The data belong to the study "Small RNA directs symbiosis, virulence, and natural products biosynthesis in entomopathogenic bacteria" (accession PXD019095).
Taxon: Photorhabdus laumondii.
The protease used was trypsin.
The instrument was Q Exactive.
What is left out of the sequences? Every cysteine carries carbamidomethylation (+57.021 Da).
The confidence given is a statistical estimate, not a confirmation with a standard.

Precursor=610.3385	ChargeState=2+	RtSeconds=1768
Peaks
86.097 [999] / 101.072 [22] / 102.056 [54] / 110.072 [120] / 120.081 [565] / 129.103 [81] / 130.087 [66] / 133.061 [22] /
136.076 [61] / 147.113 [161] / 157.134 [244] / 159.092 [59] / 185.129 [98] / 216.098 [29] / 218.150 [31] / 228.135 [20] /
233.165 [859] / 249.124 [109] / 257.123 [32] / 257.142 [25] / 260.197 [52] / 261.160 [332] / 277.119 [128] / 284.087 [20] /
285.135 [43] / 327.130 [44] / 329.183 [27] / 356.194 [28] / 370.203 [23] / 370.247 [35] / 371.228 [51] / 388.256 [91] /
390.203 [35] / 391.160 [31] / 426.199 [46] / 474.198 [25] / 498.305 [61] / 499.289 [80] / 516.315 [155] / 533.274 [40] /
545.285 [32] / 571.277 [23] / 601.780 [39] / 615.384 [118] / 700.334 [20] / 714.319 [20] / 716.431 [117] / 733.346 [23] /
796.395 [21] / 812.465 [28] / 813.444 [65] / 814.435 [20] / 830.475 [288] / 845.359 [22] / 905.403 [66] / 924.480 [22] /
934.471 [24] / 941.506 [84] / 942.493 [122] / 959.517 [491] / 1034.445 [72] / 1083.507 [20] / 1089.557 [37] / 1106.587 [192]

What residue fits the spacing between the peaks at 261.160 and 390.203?
For a gap of 129.043, the match is glutamate (E), with residue mass 129.043.

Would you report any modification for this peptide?
No, there is none to report.

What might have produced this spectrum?
IFENTVQQIK
Est. probability: 0.99
Other candidates: none in contention

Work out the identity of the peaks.
m/z 86.097: L/I immonium
m/z 233.165: a2+
m/z 120.081: F immonium
m/z 959.517: y8+
m/z 261.160: b2+
m/z 830.475: y7+
m/z 1106.587: y9+
m/z 147.113: y1+
m/z 516.315: y4+
m/z 277.119: internal FE
m/z 615.384: y5+
m/z 716.431: y6+
m/z 249.124: internal FE-CO
m/z 388.256: y3+
m/z 941.506: y8-H2O+
m/z 129.103: y1-H2O+
m/z 499.289: y4-NH3+
m/z 130.087: y1-NH3+
m/z 813.444: y7-NH3+
m/z 498.305: y4-H2O+
m/z 102.056: E immonium
m/z 260.197: y2+
m/z 371.228: y3-NH3+
m/z 1089.557: y9-NH3+
m/z 390.203: b3+
m/z 370.247: y3-H2O+
m/z 545.285: y9-NH3++
m/z 257.123: internal QQ
m/z 391.160: internal FEN
m/z 216.098: internal NT
m/z 812.465: y7-H2O+
m/z 356.194: internal VQQ
m/z 329.183: internal TVQ
m/z 370.203: internal QQI
m/z 101.072: Q immonium
m/z 228.135: internal VQ
m/z 814.435: y7-NH3+ M+1

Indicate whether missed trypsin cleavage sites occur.
It has none.

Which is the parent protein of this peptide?
DUF2594 family protein (GPY51_08170, A0A6L9JJ22), residues 60 to 69.

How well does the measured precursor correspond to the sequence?
Taking 610.3377 as the calculated m/z, the error equals +1.3 ppm.